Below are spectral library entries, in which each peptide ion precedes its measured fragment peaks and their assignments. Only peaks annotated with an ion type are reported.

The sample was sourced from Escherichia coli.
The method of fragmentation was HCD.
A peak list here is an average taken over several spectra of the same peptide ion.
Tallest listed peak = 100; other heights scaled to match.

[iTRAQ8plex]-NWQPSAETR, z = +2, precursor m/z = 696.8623
(101.072,5.7%) [Imm-Q] (157.098,8.2%) [internal PS-CO]
(158.092,15.7%) [y1-NH3] (159.092,13.7%) [Imm-W]
(175.119,57.9%) [y1] (185.093,5.3%) [internal PS]
(238.119,6.5%) [internal PSA-H2O] (256.130,7.2%) [internal PSA]
(259.140,16.9%) [y2-NH3] (276.167,100.0%) [y2]
(305.210,12.0%) [intact tag] (385.174,12.6%) [internal PSAE]
(391.258,9.9%) [a1] (419.253,88.6%) [b1]
(563.279,6.9%) [y5] (577.337,20.8%) [a2]
(605.333,24.3%) [b2] (643.307,18.8%) [y6-NH3]
(660.333,86.6%) [y6] (688.350,22.4%) [p-NH3++]
(705.394,8.7%) [a3] (716.366,7.0%) [b3-NH3]
(733.391,40.6%) [b3] (771.368,14.3%) [y7-NH3]
(788.390,20.7%) [y7] (974.469,41.2%) [y8]
(1117.555,9.0%) [b7]
Match probability: 99%

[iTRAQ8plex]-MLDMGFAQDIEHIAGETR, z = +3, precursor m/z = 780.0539
(101.072,17.5%) [Imm-Q] (102.056,7.9%) [Imm-E]
(104.054,24.8%) [Imm-M] (110.072,100.0%) [Imm-H]
(158.093,7.3%) [y1-NH3] (175.120,24.5%) [y1]
(177.103,6.7%) [internal GF-CO] (200.104,9.2%) [internal AQ]
(201.124,8.1%) [internal LD-CO] (205.098,5.6%) [internal GF]
(223.156,16.1%) [internal HI-CO] (229.119,6.2%) [internal LD]
(244.094,14.3%) [internal QD] (249.099,10.0%) [internal EH-H2O]
(251.151,10.1%) [internal HI] (259.141,9.2%) [y2-NH3]
(267.110,13.5%) [internal EH] (276.168,56.1%) [y2]
(304.098,5.6%) [internal DMG] (305.211,11.7%) [intact tag]
(315.132,13.8%) [internal AQD] (360.161,5.4%) [internal LDM]
(380.195,10.5%) [internal IEH] (392.211,11.3%) [y7++]
(408.257,7.3%) [a1] (436.252,37.5%) [b1]
(462.236,18.1%) [y4] (533.271,62.4%) [y5]
(549.337,13.7%) [b2] (646.355,40.1%) [y6]
(664.365,50.0%) [b3] (783.415,39.1%) [y7]
(795.406,12.5%) [b4] (852.427,47.8%) [b5]
(912.458,29.0%) [y8] (971.502,9.6%) [a6]
(999.497,23.9%) [b6] (1025.543,14.5%) [y9]
(1070.534,12.2%) [b7] (1140.570,17.6%) [y10]
(1251.608,5.0%) [y11-NH3] (1268.628,8.8%) [y11]
(1313.621,14.9%) [b9] (1339.669,8.6%) [y12]
(1555.755,6.3%) [b11]
Match probability: 99%